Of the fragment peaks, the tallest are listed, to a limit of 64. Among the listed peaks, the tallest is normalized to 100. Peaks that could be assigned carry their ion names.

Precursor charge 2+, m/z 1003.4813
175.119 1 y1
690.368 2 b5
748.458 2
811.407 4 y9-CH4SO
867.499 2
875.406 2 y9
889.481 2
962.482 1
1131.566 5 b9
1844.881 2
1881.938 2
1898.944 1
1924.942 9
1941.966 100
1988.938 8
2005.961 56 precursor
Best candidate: [iTRAQ8plex]-GAAGEP[Oxidation]GRDGVP[Oxidation]GGP[Oxidation]GM[Oxidation]R
Conf.: 35%
Could also be: anything else (confidence 65%)
Neutral mass: 2004.948 Da

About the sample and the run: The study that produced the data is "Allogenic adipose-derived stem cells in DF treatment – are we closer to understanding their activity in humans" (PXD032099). Origin (species): Homo sapiens. Recorded for this sample: material: wound scraping; clinical group: neuropathic diabetic foot ulcer. Protein digestion was performed with trypsin. Instrument for these spectra: Q Exactive. Charge deconvolution was applied to those fragments whose charge was readable.